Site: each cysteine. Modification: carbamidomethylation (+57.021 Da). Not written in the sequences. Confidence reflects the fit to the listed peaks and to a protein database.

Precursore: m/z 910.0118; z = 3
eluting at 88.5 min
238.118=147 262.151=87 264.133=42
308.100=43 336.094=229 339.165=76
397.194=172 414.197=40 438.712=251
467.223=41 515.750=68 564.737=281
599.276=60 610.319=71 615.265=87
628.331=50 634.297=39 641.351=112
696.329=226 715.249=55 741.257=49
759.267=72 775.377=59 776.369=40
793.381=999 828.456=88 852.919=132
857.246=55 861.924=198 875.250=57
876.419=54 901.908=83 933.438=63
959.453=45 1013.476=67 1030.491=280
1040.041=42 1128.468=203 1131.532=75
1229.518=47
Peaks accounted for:
ion	m/z
y2 +SR	262.151
y5 +SYS	599.276
y6 +P	696.329
y7 +P	793.381
y7++	397.194
y10 +PGT[Phospho]	1128.468
y10++	564.737
y11 +T	1229.518
y11++	615.265
y7-H2O	775.377
y8-H3PO4	876.419
y8-H3PO4++	438.712
y9-H3PO4	933.438
y9-H3PO4++	467.223
y10-H3PO4	1030.491
y10-H3PO4++	515.750
y11-H3PO4	1131.532
b8-H3PO4	875.250
int T[Phospho]PG	336.094
int PGSTA	414.197
Best match: SGTS[Phospho]T[Phospho]PTT[Phospho]PGSTAITPGT[Phospho]PPSYSSR [speculative, 25%]; alternatively S[Phospho]GTST[Phospho]PTT[Phospho]PGSTAITPGT[Phospho]PPSYSSR [speculative, 15%]; alternatively S[Phospho]GTS[Phospho]TPTT[Phospho]PGSTAITPGT[Phospho]PPSYSSR [speculative, 5%]; alternatively SGTS[Phospho]T[Phospho]PT[Phospho]TPGSTAITPGT[Phospho]PPSYSSR [speculative, 5%]
Localization is not certain.

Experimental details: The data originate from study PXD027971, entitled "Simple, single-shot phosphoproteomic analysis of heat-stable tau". Species in the dataset: Macaca mulatta and Rattus norvegicus. Enzymatic digestion was performed using trypsin. Spectra were acquired on Q Exactive.